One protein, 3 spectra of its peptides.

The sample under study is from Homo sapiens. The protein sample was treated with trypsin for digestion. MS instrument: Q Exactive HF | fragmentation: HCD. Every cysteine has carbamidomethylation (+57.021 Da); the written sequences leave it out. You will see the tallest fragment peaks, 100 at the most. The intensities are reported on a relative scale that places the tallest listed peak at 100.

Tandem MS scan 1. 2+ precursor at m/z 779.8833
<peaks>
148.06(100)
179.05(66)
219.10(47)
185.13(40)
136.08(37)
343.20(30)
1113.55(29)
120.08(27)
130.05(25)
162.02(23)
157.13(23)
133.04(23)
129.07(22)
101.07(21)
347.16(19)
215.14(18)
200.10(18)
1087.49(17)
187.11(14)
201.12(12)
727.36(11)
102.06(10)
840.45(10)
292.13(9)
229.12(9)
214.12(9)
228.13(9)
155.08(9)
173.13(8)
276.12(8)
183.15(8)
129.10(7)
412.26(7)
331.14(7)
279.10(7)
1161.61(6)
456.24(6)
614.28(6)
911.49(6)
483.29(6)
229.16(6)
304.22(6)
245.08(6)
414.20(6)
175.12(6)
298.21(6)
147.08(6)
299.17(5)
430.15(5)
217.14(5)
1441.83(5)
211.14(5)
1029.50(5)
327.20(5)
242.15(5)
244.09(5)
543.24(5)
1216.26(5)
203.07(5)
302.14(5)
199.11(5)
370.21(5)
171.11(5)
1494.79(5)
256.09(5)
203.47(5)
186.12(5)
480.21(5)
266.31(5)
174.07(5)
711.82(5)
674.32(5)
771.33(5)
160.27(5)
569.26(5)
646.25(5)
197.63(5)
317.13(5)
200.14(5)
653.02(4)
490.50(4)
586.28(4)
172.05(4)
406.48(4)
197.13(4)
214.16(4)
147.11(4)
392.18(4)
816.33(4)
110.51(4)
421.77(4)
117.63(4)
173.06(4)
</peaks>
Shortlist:
#1 ALINADELASDVAGAE, probability 99%
Interpreted peaks: 102.06 Imm-E, 130.05 y1-H2O, 148.06 y1, 157.13 a2, 185.13 b2, 200.10 internal AGA, 219.10 y2, 228.13 internal VAG, 276.12 y3, 298.21 b3, 299.17 internal INA, 302.14 internal SDV, 347.16 y4, 412.26 b4, 414.20 internal INAD, 430.15 internal NADE, 483.29 b5, 543.24 y6-H2O, 727.36 b7, 840.45 b8, 911.49 b9, 1113.55 b11

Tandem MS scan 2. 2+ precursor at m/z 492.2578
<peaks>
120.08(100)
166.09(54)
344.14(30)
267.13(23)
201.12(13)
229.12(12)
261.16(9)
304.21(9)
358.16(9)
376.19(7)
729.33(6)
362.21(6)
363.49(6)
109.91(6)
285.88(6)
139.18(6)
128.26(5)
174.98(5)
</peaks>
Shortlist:
#1 VEDLFLTF, probability 98%
Interpreted peaks: 120.08 Imm-F, 166.09 y1, 201.12 a2, 229.12 b2, 261.16 internal LF, 267.13 y2, 344.14 b3, 358.16 internal EDL, 362.21 y3-H2O, 376.19 internal DLF

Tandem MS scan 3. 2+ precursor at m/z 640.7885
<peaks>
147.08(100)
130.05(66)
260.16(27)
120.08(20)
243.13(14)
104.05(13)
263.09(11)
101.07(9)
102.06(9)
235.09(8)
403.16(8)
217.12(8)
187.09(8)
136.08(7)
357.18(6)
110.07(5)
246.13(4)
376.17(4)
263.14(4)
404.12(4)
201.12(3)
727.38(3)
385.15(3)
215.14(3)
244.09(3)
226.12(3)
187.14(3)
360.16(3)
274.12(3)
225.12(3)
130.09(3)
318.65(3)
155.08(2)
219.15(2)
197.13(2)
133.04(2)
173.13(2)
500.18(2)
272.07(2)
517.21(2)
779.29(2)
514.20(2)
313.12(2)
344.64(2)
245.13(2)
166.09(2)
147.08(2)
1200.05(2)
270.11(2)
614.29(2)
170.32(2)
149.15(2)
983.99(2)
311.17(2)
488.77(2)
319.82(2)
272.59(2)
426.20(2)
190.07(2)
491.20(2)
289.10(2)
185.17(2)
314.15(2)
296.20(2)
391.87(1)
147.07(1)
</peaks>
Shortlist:
#1 MMLDQCLELQ, probability 99%
Interpreted peaks: 101.07 Imm-Q, 102.06 Imm-E, 104.05 Imm-M, 130.05 y1-NH3, 133.04 Imm-C(cam), 147.08 y1, 235.09 a2, 243.13 y2-NH3, 244.09 internal DQ, 245.13 internal ML, 246.13 internal CL-CO, 260.16 y2, 263.09 b2, 274.12 internal CL, 289.10 internal QC, 357.18 internal LDQ, 360.16 internal MLD, 376.17 b3, 385.15 internal CLE-H2O, 403.16 internal CLE, 404.12 internal DQC, 491.20 b4, 517.21 internal LDQC, 779.29 b6

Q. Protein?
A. Spectrin alpha chain, non-erythrocytic 1 (SPTAN1, Q13813).